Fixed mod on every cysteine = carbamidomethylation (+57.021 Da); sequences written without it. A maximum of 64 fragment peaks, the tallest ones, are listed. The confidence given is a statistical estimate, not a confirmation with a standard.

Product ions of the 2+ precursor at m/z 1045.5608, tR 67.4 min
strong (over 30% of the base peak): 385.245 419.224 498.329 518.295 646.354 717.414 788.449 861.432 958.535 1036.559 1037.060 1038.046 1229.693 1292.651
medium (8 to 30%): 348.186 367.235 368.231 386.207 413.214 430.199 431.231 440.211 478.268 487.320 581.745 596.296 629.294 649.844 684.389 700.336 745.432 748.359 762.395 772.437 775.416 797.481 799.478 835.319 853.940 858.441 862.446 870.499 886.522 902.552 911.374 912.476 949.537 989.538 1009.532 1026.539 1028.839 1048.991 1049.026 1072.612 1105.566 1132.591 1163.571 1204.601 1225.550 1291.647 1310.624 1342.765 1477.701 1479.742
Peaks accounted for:
348.186  y4
385.245  internal LSAL
386.207  internal SALN
413.214  b4-H2O
419.224  y5
431.231  b4
518.295  y6
629.294  b6-H2O
646.354  y7
745.432  y8
748.359  b7
861.432  b8
958.535  y10
1036.559  precursor-H2O²⁺
1037.060  precursor-NH3²⁺
1132.591  b11
1229.693  y13
1342.765  y14
What it could be:
  VPSFSETLSALNVVQVAGGSK (prob. 90%)
Calculated mass: 2089.1055 Da; Mass error: +0.7 ppm; Share of listed intensity explained: 39%; Taxon: Homo sapiens; Neutral mass: 2089.107 Da; Order taken from the database: V1-F4, S5-T7, S9-L11, N12-V13, G18-K21

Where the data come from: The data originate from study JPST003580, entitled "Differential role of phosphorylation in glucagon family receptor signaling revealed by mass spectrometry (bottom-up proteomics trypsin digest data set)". Sample from Homo sapiens. Sample conditions: strain: FreeStyle 293-F; material: cells; treatment: biotinylated GCGR agonist; dose: 1 µM; time: 10 min. Enzymatic digestion was performed using trypsin.